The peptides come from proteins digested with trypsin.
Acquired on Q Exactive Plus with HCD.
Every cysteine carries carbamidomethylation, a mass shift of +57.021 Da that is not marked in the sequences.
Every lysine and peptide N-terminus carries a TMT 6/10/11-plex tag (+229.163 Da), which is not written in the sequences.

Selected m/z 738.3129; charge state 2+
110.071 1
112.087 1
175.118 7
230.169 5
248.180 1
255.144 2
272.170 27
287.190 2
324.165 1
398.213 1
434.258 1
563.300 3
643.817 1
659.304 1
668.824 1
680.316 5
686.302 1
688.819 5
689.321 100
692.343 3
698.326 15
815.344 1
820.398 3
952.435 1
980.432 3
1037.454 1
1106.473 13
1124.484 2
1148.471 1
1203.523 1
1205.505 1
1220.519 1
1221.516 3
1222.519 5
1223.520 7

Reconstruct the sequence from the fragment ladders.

For precursor m/z 738.3129 and charge 2+: neutral mass 1474.611 Da.

We read the b series from the N-terminus, starting from a proton (1.007):
b1 287.190: +286.183 = G with the terminal +229.16
b2 434.258: +147.068 = F
b3 563.300: +129.042 = E
b4 692.343: +129.043 = E
b5 820.398: +128.055 = Q
b6 980.432: +160.034 = C(+57.02)
b7 1037.454: +57.022 = G
From the final b ion to the full peptide (MH+, water subtracted): 420.15 = residues not identified by this step

The steps fix GFEEQCG[420.15 Da], where a mass stands for residues that they leave open.

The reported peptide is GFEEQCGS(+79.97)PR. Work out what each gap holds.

420.15 Da is S(+79.97)PR, whose residues add up to 420.152.
Its calculated mass is 1474.611 Da, and the precursor gives 1474.611.

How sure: 99%
Explained peaks: 175.118 is y1 | 272.170 is y2 | 287.190 is b1 | 434.258 is b2 | 563.300 is b3 | 692.343 is b4 | 820.398 is b5 | 980.432 is b6 | 1037.454 is b7 | 255.144 is y2-NH3 | 398.213 is y4-H3PO4 | 686.302 is y6-H3PO4 | 815.344 is y7-H3PO4 | 1106.473 is b8-H3PO4 | 1203.523 is b9-H3PO4 | 952.435 is a6 | 689.321 is parent-H3PO4²⁺ | 112.087 is imm(R-NH3) | 230.169 is whole tag